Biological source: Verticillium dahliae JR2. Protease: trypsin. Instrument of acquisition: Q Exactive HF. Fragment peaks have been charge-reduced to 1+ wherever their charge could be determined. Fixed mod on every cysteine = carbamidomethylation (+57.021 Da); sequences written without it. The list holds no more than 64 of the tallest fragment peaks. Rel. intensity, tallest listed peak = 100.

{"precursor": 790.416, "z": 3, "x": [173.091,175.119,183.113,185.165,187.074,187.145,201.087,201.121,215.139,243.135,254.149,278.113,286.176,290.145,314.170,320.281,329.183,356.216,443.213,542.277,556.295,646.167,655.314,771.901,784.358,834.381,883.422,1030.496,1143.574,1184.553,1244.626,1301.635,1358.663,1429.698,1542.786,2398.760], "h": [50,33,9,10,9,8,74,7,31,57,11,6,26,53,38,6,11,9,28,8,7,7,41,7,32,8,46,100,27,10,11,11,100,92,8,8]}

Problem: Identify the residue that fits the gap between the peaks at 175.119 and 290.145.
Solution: It works out to 115.026, which fits aspartate (D) (residue mass 115.027).

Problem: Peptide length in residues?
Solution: 22 residues long.

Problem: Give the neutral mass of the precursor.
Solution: Neutral mass = 3 × (m/z − 1.00728) = 2368.226 Da.

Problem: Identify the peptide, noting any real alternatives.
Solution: AEIELVTALAGGTIFVEHLDDR - 0.99

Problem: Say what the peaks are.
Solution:
  173.091 a2
  175.119 y1
  183.113 internal VT-H2O
  187.145 internal TI-CO
  201.087 b2
  201.121 internal VT
  215.139 internal TI
  243.135 internal EI
  286.176 a3
  290.145 y2
  314.170 b3
  329.183 internal GGTI
  356.216 internal IEL
  443.213 b4
  556.295 b5
  655.314 y5
  771.901 y14^2
  784.358 y6
  883.422 y7
  1030.496 y8
  1143.574 y9
  1244.626 y10
  1301.635 y11
  1358.663 y12
  1429.698 y13
  1542.786 y14

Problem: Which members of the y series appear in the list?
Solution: y1, y2, y5, y6, y7, y8, y9, y10, y11, y12, y13 and y14.

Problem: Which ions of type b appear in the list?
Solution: b2, b3, b4 and b5.

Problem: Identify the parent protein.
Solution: Mitochondrial protein import protein MAS5 (BJF96_g2164, A0A2J8DVJ7), residues 274 to 295.